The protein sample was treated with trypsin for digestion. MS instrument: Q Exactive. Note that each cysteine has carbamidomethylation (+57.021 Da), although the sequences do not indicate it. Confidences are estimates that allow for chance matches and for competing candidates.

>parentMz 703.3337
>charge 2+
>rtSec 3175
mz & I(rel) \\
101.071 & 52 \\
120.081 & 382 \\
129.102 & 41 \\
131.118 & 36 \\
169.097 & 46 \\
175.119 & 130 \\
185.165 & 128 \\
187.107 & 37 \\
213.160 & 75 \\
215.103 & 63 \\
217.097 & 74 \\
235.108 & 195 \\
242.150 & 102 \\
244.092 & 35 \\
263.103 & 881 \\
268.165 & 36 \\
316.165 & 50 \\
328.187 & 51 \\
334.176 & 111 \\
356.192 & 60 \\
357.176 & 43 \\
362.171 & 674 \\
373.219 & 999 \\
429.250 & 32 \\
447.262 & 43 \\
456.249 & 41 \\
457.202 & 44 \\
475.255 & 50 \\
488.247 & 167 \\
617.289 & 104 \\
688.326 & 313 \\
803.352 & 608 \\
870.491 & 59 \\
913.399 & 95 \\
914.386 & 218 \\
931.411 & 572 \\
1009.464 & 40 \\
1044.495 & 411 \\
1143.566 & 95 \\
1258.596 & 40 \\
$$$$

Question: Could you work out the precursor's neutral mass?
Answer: Result 1404.653 Da; calc: (m/z − 1.00728) × 2.

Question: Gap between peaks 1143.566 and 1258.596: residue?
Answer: The gap comes to 115.030. The residue that fits is aspartate (D), residue mass 115.027.

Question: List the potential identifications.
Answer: FDVLQDAEDPTR
Match confidence: 0.99
Lower-ranked matches: -

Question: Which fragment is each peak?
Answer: 175.12 y1 | 373.22 y3 | 488.25 y4 | 617.29 y5 | 688.33 y6 | 803.35 y7 | 931.41 y8 | 1044.50 y9 | 1143.57 y10 | 1258.60 y11 | 263.10 b2 | 362.17 b3 | 475.26 b4 | 356.19 y3-NH3 | 913.40 y8-H2O | 914.39 y8-NH3 | 457.20 y8-H2O++ | 235.11 a2 | 334.18 a3 | 447.26 a4 | 185.17 internal VL-CO | 187.11 internal DV-CO | 213.16 internal VL | 215.10 internal DV | 242.15 internal LQ | 244.09 internal QD | 328.19 internal DVL | 357.18 internal LQD | 456.25 internal DVLQ | 101.07 immonium Q | 120.08 immonium F

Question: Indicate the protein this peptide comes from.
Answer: Antibiotic biosynthesis monooxygenase family protein (MXAN_2882, Q1D8D0), residues 42 to 53.

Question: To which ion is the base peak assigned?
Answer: Peak at m/z 373.219, assigned y3: the last 3 residues (PTR), charge 1+.

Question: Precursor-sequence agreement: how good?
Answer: Computed m/z 703.3333, giving +0.5 ppm error.

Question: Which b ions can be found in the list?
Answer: b2, b3 and b4.